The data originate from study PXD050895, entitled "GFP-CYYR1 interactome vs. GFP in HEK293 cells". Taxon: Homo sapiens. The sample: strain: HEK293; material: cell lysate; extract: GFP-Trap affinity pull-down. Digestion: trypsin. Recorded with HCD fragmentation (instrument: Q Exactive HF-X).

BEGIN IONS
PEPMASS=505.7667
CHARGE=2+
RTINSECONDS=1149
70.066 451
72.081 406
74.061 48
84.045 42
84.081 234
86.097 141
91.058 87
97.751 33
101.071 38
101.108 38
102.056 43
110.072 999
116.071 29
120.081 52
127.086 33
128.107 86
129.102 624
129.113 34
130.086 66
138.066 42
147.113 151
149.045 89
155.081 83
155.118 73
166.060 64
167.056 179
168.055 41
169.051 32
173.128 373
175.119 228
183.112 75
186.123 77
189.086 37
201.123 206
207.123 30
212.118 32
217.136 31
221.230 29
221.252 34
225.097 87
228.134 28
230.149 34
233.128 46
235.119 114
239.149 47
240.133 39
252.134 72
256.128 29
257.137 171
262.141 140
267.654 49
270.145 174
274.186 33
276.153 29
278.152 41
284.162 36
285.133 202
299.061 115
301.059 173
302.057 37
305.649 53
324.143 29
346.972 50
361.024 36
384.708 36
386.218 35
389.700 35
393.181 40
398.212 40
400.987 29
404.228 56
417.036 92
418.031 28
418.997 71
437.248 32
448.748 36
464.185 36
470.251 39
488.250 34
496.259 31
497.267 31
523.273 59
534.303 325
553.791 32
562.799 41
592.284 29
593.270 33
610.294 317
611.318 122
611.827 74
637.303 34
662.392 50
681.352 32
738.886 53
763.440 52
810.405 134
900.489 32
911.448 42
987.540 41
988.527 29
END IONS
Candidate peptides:
1. VTSLPDNHK (confidence 98%)
Calculated monoisotopic mass: 1009.5193 Da
Mass error: -0.4 ppm
Matched intensity: 49%
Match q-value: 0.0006
Protein match: m-AAA protease-interacting protein 1, mitochondrial (MAIP1, Q8WWC4)
Location: 183-191
Taxon: Homo sapiens
Order not shown by the fragments: S3-L4, P5-D6, N7-H8
Peak annotations: 70.066 = immonium P, 72.081 = immonium V, 74.061 = immonium T, 84.081 = immonium K-NH3, 86.097 = immonium L/I, 101.108 = immonium K, 110.072 = immonium H, 129.102 = y1-H2O+, 130.086 = y1-NH3+, 147.113 = y1+, 173.128 = a2+, 183.112 = b2-H2O+, 201.123 = b2+, 270.145 = b3-H2O+, 305.649 = y5++, 398.212 = y3+, 464.185 = int. PDNH, 592.284 = y5-H2O+, 593.270 = y5-NH3+, 610.294 = y5+, 810.405 = y7+, 911.448 = y8+
Likely co-fragmented peptide: HFGKAPGTPHSHTKPYVR, 4+, precursor 505.02. Ions: 175.119 = y1+, 274.186 = y2+, 285.133 = b2+, 437.248 = y3+, 470.251 = b4+, 534.303 = y4+, 662.392 = y5+, 763.440 = y6+